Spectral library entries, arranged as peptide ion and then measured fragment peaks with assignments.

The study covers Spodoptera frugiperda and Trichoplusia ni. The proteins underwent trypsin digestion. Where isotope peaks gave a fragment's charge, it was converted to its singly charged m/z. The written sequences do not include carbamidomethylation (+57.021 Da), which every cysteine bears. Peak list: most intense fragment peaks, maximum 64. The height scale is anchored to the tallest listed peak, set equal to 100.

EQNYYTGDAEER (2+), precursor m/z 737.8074
110.072	68	?
120.081	11	?
129.066	46	?
129.102	27	?
130.086	17	?
136.076	44	imm Y
147.076	15	?
147.113	30	?
175.119	39	y(1)
195.075	9	?
196.061	8	?
209.103	13	?
212.102	12	?
213.087	6	?
222.087	12	?
223.071	11	?
226.082	6	?
233.093	8	?
234.145	8	?
240.098	71	b(2)-H2O
241.082	13	b(2)-NH3
250.119	30	internal NY-CO
257.141	25	?
258.109	29	b(2)
278.114	8	internal NY
285.134	15	?
291.166	18	?
298.176	13	?
304.161	38	y(2)
309.119	8	?
316.133	14	?
332.134	12	?
337.114	24	?
350.145	14	?
354.141	90	b(3)-H2O
363.188	27	?
372.153	14	b(3)
396.131	10	?
403.171	8	?
404.250	9	?
421.182	6	?
455.156	8	?
467.171	7	?
472.181	15	?
489.206	18	?
504.241	64	y(4)
505.301	7	?
517.202	16	b(4)-H2O
549.286	13	?
619.269	10	y(5)
676.288	48	y(6)
777.336	95	y(7)
825.419	8	?
922.391	8	y(8)-H2O
923.381	7	y(8)-NH3
940.400	100	y(8)
988.483	15	?
1059.521	17	?
1103.464	31	y(9)
1196.578	18	?
1200.480	7	y(10)-NH3
1217.508	42	y(10)
1390.649	7	?
1474.690	9	?
Match confidence: firm

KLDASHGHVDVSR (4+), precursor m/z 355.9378
110.072	100	imm H
112.087	4	imm R-NH3
115.087	4	?
116.071	5	?
129.102	27	?
158.093	10	y(1)-NH3
159.077	12	internal AS
167.093	16	internal HG-CO
175.119	34	y(1)
178.061	5	?
183.113	8	?
187.072	5	internal DA
187.108	11	internal VS
195.088	32	internal HG
197.165	14	?
201.123	10	internal LD-CO
215.103	6	internal VD
225.098	10	internal SH
225.160	5	b(2)-NH3
229.118	11	internal LD
245.124	16	y(2)-NH3
262.151	41	y(2)
278.961	9	?
294.156	5	internal GHV
296.971	8	?
314.136	7	?
340.186	14	b(3)-NH3
343.209	5	y(3)-H2O
361.219	71	y(3)
409.182	5	internal GHVD
411.163	5	internal DASH
411.224	4	b(4)-NH3
459.221	5	y(4)-NH3
462.220	5	?
468.182	6	?
476.247	75	y(4)
486.230	6	?
546.242	8	?
575.315	26	y(5)
577.247	14	?
605.241	7	?
607.318	5	?
690.333	18	?
692.340	7	b(7)-NH3
704.312	5	?
712.374	26	y(6)
769.395	57	y(7)
783.386	5	?
801.402	47	?
818.427	15	?
819.339	10	?
829.395	17	b(8)-NH3
832.420	10	?
888.442	6	y(8)-H2O
906.454	44	y(8)
932.421	6	?
940.439	6	?
993.486	18	y(9)
1043.490	10	b(10)-NH3
1046.507	7	y(10)-H2O
1064.524	17	y(10)
1161.533	11	y(11)-H2O
1179.550	36	y(11)
1180.516	6	?
Match confidence: firm

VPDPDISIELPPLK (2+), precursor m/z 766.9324
120.081	4	?
129.103	9	y(1)-H2O
130.086	7	y(1)-NH3
136.076	7	?
141.102	2	?
147.113	12	y(1)
169.134	16	a(2)
175.120	2	?
181.061	3	?
183.149	4	internal LP-CO
185.092	17	internal PD-CO
197.129	9	b(2)
199.181	5	?
201.123	13	internal IS
211.144	4	internal LP
213.087	68	internal PD
217.082	10	?
227.175	4	?
229.118	5	internal DI
243.134	3	internal IE
244.166	8	?
245.077	11	?
260.197	3	y(2)
298.176	6	?
308.197	6	internal LPP
312.156	18	b(3)
326.171	14	internal PDI
326.208	11	?
328.114	10	internal DPD
330.166	3	internal SIE
357.250	16	y(3)
358.162	4	?
395.192	7	?
408.140	3	?
413.203	8	internal PDIS
425.168	10	internal PDPD
436.293	8	y(4)-H2O
441.196	4	internal DPDI
443.250	3	internal ISIE
454.303	100	y(4)
508.274	3	?
510.267	2	?
524.235	6	b(5)
538.251	6	internal PDPDI
567.387	13	y(5)
609.325	3	a(6)
625.277	2	?
637.318	4	b(6)
655.331	6	internal PDISIE
696.430	9	y(6)
720.344	2	?
770.355	4	?
809.517	7	y(7)
867.408	3	?
896.545	28	y(8)
966.478	10	b(9)
980.497	3	?
1009.630	12	y(9)
1079.564	4	b(10)
1124.659	8	y(10)
1221.710	41	y(11)
1336.736	7	y(12)
1433.792	4	y(13)
1532.853	4	p
Match confidence: firm